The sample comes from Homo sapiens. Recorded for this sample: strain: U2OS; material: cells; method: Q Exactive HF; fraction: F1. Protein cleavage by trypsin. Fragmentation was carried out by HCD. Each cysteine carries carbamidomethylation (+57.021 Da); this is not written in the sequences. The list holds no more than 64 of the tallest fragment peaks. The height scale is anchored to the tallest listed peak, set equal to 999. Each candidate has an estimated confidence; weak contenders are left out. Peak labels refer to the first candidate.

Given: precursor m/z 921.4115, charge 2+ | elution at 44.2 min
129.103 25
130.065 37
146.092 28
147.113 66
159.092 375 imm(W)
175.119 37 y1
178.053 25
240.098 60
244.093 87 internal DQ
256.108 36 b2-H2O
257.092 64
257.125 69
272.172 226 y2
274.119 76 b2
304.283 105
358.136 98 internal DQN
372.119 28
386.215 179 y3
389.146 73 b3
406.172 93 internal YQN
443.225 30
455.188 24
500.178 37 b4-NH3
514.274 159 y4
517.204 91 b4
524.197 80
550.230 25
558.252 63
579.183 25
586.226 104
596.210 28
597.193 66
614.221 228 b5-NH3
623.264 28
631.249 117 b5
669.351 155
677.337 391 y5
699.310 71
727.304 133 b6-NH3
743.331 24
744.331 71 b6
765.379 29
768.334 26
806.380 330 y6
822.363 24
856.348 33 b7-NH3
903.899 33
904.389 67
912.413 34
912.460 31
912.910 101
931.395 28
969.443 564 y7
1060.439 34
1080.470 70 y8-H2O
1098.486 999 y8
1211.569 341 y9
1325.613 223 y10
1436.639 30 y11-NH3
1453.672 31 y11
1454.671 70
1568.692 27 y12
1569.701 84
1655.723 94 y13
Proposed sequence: WSDQNIEYEYQNPR
Assignment confidence: secure
Alternatives: none in contention
Mods: none
Precursor error: +3.7 ppm
Matched intensity: 75%
Protein: Zinc finger protein 700 (ZNF700, Q9H0M5)
Observed mass: 1840.808 Da